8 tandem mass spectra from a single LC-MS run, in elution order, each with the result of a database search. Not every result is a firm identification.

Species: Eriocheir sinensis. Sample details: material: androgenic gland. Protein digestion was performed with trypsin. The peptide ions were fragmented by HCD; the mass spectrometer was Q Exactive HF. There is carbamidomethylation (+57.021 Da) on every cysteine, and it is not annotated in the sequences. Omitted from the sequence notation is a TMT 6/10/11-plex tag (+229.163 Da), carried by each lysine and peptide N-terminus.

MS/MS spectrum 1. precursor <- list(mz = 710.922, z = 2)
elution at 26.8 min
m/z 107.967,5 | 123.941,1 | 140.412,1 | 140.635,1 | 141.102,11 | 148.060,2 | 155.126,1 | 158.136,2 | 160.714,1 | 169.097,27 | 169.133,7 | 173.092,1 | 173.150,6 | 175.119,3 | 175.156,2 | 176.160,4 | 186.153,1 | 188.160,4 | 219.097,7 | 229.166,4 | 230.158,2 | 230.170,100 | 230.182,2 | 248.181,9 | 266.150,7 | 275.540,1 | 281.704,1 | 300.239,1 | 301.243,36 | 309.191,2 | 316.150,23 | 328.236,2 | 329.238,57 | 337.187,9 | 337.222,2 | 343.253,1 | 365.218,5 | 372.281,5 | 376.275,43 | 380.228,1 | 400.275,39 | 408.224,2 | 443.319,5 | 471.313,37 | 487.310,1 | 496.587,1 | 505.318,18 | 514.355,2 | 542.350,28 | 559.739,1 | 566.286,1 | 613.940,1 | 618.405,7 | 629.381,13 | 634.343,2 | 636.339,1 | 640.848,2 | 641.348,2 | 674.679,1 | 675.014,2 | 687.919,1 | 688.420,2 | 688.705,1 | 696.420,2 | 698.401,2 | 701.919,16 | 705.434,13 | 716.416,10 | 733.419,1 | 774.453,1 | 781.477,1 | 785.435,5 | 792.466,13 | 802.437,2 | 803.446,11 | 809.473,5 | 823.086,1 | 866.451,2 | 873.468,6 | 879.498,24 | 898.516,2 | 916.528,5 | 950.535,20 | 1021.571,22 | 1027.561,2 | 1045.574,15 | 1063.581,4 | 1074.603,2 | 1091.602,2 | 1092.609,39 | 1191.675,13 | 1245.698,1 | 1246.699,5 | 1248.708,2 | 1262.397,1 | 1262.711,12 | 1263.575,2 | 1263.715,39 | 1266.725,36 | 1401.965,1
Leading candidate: VAAASSSLEK (confidence 0.99)
Modified residues: only the fixed ones | Bonds covered: 9 of 9 | From protein: Skeletal muscle actin 1 (ActSK1, A0A0B5J9E4)
Labelled peaks:
  376.275 y1
  505.318 y2
  618.405 y3
  705.434 y4
  792.466 y5
  879.498 y6
  950.535 y7
  1021.571 y8
  1092.609 y9
  329.238 b1
  400.275 b2
  471.313 b3
  542.350 b4
  629.381 b5
  716.416 b6
  803.446 b7
  916.528 b8
  1045.574 b9
  487.310 y2-H2O
  774.453 y5-H2O
  1074.603 y9-H2O
  698.401 b6-H2O
  785.435 b7-H2O
  898.516 b8-H2O
  1027.561 b9-H2O
  301.243 a1
  372.281 a2
  443.319 a3
  514.355 a4
  688.420 a6
  701.919 prec-H2O 2+
  230.170 cleaved tag

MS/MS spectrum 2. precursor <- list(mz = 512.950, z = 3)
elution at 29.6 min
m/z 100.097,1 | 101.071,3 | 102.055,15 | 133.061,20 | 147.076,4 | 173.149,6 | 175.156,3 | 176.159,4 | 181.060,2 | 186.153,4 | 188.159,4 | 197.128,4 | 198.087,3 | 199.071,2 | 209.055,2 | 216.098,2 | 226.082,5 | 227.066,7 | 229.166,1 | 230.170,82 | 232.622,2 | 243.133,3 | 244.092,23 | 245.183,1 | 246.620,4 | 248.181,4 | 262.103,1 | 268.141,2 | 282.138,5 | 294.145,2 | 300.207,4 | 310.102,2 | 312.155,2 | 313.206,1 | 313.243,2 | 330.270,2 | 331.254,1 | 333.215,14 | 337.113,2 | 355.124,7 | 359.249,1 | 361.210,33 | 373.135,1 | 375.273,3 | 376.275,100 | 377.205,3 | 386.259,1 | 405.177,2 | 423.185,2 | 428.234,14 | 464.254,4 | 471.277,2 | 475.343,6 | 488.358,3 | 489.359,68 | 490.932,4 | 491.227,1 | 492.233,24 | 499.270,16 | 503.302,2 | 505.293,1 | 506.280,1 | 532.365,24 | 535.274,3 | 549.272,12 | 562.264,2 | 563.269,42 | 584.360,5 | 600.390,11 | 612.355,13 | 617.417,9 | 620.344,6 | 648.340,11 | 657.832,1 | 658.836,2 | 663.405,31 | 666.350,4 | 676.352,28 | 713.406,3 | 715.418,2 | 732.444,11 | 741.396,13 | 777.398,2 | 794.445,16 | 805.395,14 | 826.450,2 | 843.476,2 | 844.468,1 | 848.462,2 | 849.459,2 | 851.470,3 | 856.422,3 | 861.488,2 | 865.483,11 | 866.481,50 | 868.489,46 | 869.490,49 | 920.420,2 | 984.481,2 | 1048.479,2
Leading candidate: M[+15.9949]DALEN[+0.9840]QLK (confidence 0.99)
Modified residues: oxidation on M1 and deamidation on N6 | Bonds covered: 8 of 8 | From protein: Tropomyosin (A4URH3)
Labelled peaks:
  376.275 y1
  489.359 y2
  245.183 y2 2+
  617.417 y3
  732.444 y4
  861.488 y5
  377.205 b1
  492.233 b2
  563.269 b3
  676.352 b4
  805.395 b5
  920.420 b6
  1048.479 b7
  359.249 y1-NH3
  600.390 y3-NH3
  715.418 y4-NH3
  843.476 y5-H2O
  844.468 y5-NH3
  428.234 b2-CH4SO
  499.270 b3-CH4SO
  612.355 b4-CH4SO
  741.396 b5-CH4SO
  856.422 b6-CH4SO
  984.481 b7-CH4SO
  535.274 a3
  777.398 a5
  355.124 int EN[+0.9840]Q-H2O
  373.135 int EN[+0.9840]Q
  101.071 imm. Q
  102.055 imm. E
  230.170 cleaved tag

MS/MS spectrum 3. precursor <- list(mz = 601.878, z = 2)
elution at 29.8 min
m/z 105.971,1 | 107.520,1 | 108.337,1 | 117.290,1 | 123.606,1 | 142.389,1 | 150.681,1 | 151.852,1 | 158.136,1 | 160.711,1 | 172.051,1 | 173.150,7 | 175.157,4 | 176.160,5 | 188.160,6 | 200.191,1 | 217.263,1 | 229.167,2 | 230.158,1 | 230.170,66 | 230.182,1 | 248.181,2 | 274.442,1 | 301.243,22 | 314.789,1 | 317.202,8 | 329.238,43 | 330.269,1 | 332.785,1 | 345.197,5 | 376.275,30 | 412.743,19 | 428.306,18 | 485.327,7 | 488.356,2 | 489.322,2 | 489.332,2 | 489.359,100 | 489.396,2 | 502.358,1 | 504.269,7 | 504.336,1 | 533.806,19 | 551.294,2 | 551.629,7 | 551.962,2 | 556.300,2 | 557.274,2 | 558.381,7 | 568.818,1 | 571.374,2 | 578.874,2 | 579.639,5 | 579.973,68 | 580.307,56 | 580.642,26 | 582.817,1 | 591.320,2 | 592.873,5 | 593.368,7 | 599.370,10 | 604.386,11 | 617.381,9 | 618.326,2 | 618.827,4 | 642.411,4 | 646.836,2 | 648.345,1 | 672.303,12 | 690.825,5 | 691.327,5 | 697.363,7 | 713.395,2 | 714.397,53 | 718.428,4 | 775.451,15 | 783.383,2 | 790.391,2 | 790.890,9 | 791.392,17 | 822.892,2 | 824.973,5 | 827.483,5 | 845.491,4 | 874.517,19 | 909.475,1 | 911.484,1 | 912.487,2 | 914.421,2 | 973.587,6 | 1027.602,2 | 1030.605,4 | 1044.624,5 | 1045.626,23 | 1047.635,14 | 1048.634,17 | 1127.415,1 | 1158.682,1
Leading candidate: VVGNN[+0.9840]LK (confidence 0.99)
Modified residues: deamidation on N5 | Bonds covered: 6 of 6 | From protein: Tropomyosin (A4URH3)
Labelled peaks:
  376.275 y1
  489.359 y2
  604.386 y3
  718.428 y4
  775.451 y5
  874.517 y6
  329.238 b1
  428.306 b2
  485.327 b3
  599.370 b4
  714.397 b5
  827.483 b6
  301.243 a1
  571.374 a4
  592.873 prec-H2O 2+
  593.368 prec-NH3 2+
  230.170 cleaved tag

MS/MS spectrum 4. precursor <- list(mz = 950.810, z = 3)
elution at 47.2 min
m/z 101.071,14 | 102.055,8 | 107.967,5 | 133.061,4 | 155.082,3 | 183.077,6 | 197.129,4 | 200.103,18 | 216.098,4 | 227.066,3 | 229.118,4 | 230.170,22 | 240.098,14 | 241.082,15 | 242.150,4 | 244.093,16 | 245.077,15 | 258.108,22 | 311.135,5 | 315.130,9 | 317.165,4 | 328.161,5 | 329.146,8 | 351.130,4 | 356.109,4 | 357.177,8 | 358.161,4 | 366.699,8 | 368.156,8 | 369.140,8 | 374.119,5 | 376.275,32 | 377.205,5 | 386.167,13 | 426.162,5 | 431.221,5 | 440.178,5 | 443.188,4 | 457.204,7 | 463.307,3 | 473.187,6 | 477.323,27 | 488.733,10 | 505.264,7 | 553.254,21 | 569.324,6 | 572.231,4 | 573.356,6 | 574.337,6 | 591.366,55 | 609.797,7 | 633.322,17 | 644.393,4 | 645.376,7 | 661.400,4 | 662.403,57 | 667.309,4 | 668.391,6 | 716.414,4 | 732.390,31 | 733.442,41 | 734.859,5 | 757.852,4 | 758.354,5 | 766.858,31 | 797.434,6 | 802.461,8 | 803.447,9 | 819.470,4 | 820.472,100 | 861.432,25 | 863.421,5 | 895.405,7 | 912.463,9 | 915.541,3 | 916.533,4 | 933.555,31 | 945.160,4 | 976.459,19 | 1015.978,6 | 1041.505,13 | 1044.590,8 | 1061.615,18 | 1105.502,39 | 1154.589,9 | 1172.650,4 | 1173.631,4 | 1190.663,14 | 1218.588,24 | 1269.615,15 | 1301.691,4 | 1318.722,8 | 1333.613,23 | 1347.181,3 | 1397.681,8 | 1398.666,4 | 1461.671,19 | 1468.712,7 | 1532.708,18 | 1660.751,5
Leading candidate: M[+15.9949]QQVEN[+0.9840]ELDQAQEQLSAANTK (confidence 0.99)
Modified residues: oxidation on M1 and deamidation on N6 | Bonds covered: 20 of 20 | From protein: Tropomyosin (A4URH3)
Labelled peaks:
  376.275 y1
  477.323 y2
  591.366 y3
  662.403 y4
  733.442 y5
  820.472 y6
  933.555 y7
  1061.615 y8
  1190.663 y9
  1318.722 y10
  377.205 b1
  505.264 b2
  633.322 b3
  732.390 b4
  861.432 b5
  976.459 b6
  1105.502 b7
  1218.588 b8
  1333.613 b9
  1461.671 b10
  1532.708 b11
  573.356 y3-H2O
  574.337 y3-NH3
  644.393 y4-H2O
  645.376 y4-NH3
  716.414 y5-NH3
  802.461 y6-H2O
  803.447 y6-NH3
  915.541 y7-H2O
  916.533 y7-NH3
  1044.590 y8-NH3
  1172.650 y9-H2O
  1173.631 y9-NH3
  1301.691 y10-NH3
  569.324 b3-CH4SO
  668.391 b4-CH4SO
  797.434 b5-CH4SO
  912.463 b6-CH4SO
  1041.505 b7-CH4SO
  1154.589 b8-CH4SO
  1269.615 b9-CH4SO
  1397.681 b10-CH4SO
  1468.712 b11-CH4SO
  200.103 int QA
  216.098 int NT
  227.066 int EN[+0.9840]-H2O
  229.118 int VE
  240.098 int QE-H2O
  242.150 int QL
  244.093 int DQ
  245.077 int EN[+0.9840]
  258.108 int QE
  311.135 int AQE-H2O
  315.130 int DQA
  328.161 int QAQ
  329.146 int AQE
  356.109 int EN[+0.9840]E-H2O
  357.177 int QVE
  358.161 int N[+0.9840]EL
  368.156 int QEQ-H2O
  374.119 int EN[+0.9840]E
  386.167 int QEQ
  443.188 int DQAQ
  457.204 int QAQE
  473.187 int VEN[+0.9840]E
  101.071 imm. Q
  102.055 imm. E
  230.170 cleaved tag

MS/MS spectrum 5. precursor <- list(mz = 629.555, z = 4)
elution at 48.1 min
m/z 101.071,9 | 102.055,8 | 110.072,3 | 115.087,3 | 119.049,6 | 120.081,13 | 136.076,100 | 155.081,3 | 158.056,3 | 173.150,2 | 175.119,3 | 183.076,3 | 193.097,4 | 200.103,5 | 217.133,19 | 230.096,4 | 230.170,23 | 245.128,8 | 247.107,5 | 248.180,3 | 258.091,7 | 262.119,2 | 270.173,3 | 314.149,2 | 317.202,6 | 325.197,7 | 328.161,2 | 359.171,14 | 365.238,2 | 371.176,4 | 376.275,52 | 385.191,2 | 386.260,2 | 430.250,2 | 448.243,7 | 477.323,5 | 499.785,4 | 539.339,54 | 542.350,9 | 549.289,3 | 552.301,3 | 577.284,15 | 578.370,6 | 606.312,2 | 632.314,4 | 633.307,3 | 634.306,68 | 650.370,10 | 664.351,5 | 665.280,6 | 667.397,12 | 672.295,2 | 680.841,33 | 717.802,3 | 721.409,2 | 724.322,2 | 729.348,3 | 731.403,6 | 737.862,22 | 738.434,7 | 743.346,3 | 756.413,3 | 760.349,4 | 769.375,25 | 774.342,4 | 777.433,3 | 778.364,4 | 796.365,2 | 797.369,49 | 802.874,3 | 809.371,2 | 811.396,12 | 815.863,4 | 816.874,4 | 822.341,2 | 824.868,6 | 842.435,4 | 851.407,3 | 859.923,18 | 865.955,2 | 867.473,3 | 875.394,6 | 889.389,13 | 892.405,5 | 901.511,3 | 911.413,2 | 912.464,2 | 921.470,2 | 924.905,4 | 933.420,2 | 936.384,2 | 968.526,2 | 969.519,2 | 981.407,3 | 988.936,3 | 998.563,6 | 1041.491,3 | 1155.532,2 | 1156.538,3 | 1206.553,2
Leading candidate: unidentified

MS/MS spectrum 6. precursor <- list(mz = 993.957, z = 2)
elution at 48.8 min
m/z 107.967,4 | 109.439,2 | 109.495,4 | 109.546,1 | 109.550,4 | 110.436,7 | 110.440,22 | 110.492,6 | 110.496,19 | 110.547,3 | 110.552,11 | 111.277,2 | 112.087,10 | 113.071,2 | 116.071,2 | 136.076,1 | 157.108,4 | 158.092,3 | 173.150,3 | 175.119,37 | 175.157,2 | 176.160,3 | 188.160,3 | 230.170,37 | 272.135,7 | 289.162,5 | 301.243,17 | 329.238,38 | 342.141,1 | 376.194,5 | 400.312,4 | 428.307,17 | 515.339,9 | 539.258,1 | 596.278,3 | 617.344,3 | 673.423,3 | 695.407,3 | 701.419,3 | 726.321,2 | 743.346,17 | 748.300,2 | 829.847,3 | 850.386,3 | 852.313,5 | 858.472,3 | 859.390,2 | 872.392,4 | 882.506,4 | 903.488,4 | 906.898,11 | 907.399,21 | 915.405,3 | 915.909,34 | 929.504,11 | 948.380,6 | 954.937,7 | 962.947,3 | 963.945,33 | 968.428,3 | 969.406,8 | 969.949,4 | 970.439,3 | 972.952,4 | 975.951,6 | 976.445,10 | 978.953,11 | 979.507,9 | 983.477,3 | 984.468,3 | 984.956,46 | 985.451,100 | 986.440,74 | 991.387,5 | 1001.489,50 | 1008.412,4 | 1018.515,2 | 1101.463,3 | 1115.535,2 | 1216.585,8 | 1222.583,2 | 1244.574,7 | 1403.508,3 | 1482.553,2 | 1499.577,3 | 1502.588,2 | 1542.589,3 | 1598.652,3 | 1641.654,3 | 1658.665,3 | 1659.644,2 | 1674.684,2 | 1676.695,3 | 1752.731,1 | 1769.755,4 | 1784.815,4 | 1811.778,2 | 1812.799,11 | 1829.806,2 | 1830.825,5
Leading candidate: VVSWYDNEFGYSNR with a sodium ion in place of a proton (+21.982 Da) (unlocalised) (confidence 0.90)
From protein: Glyceraldehyde-3-phosphate dehydrogenase (D7RF64)
Labelled peaks:
  175.119 y1
  289.162 y2
  376.194 y3
  539.258 y4
  596.278 y5
  743.346 y6
  872.392 y7
  986.440 y8
  829.847 y13 2+
  329.238 b1
  428.307 b2
  515.339 b3
  701.419 b4
  1001.489 b6
  1115.535 b7
  1244.574 b8
  1812.799 b13
  157.108 y1-H2O
  158.092 y1-NH3
  272.135 y2-NH3
  726.321 y6-NH3
  968.428 y8-H2O
  969.406 y8-NH3
  1542.589 y12-NH3
  1641.654 y13-NH3
  983.477 b6-H2O
  301.243 a1
  400.312 a2
  673.423 a4
  1216.585 a8
  1784.815 a13
  984.956 prec-H2O 2+
  985.451 prec-NH3 2+
  112.087 imm. R-NH3
  136.076 imm. Y
  230.170 cleaved tag

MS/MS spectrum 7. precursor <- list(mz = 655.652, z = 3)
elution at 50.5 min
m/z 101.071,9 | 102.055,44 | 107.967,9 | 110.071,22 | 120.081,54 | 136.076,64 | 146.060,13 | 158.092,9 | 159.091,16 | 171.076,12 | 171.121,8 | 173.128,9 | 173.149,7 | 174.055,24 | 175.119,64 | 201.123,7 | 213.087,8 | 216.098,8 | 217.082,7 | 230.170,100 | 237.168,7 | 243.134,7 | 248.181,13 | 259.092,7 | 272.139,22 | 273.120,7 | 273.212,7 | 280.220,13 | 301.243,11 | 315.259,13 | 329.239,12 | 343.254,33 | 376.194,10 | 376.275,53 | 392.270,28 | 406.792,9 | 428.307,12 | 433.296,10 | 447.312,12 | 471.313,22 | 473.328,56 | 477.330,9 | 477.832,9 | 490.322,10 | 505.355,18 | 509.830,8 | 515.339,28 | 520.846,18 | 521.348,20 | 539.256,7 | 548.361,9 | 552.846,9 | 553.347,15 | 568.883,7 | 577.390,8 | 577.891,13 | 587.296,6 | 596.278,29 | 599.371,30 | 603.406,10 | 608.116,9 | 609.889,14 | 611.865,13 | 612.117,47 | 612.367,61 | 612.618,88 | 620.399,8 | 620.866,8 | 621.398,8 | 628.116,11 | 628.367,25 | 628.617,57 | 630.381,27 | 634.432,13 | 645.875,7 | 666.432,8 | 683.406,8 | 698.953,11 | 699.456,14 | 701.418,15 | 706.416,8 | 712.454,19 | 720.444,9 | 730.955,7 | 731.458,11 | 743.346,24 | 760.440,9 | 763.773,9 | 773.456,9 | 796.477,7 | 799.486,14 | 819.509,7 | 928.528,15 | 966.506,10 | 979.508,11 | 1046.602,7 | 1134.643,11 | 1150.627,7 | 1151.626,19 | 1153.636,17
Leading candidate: VVSWYDNEFGYSNR (confidence 0.90)
Modified residues: only the fixed ones | Bonds covered: 10 of 13 | From protein: Glyceraldehyde-3-phosphate dehydrogenase (D7RF64)
Labelled peaks:
  175.119 y1
  376.194 y3
  539.256 y4
  596.278 y5
  743.346 y6
  329.239 b1
  428.307 b2
  515.339 b3
  701.418 b4
  979.508 b6
  158.092 y1-NH3
  683.406 b4-H2O
  301.243 a1
  102.055 imm. E
  120.081 imm. F
  136.076 imm. Y
  159.091 imm. W
  230.170 cleaved tag

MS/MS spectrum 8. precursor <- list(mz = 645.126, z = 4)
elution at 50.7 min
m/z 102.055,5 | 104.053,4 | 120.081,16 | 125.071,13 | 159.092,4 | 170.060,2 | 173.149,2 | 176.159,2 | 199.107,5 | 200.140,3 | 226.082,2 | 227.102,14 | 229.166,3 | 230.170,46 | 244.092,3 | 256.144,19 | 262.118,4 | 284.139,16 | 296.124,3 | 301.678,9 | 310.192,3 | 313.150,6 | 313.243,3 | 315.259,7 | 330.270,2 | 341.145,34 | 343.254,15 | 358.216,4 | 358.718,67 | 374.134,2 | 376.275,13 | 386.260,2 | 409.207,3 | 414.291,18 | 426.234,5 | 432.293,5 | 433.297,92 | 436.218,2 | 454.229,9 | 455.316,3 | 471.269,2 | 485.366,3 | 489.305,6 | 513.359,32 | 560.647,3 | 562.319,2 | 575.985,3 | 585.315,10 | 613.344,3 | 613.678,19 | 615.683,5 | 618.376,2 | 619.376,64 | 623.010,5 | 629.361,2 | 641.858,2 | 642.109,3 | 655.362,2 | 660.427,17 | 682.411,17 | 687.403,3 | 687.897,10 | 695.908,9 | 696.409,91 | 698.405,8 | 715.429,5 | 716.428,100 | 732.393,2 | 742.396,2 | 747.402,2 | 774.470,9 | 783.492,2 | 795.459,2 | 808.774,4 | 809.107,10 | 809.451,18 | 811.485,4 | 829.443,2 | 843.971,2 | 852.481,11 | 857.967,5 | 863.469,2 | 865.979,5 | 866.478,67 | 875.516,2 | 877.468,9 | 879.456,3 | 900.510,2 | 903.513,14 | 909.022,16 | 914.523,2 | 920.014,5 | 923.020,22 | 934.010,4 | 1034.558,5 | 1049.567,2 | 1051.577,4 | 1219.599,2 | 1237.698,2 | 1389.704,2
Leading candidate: IAVFNEMKP[+15.9949]ENIPWGK selected as M+1 (confidence 0.55) or IAVFNEM[+15.9949]KPENIPWGK selected as M+1 (confidence 0.30)
The peaks do not settle the modification site.
From protein: Glyceraldehyde-3-phosphate dehydrogenase (D7RF64)
Labelled peaks for the first candidate:
  376.275 y1
  433.297 y2
  619.376 y3
  310.192 y3 2+
  716.428 y4
  358.718 y4 2+
  343.254 b1
  414.291 b2
  513.359 b3
  660.427 b4
  774.470 b5
  903.513 b6
  1034.558 b7
  696.409 b8 2+
  301.678 y3-NH3 2+
  687.403 b8-H2O 2+
  687.897 b8-NH3 2+
  315.259 a1
  485.366 a3
  875.516 a6
  226.082 int NE-H2O
  244.092 int NE
  256.144 int PW-CO
  262.118 int FN
  284.139 int PW
  454.229 int ENIP
  489.305 int MK
  732.393 int NEMK
  102.055 imm. E
  104.053 imm. M
  120.081 imm. F
  159.092 imm. W
  230.170 cleaved tag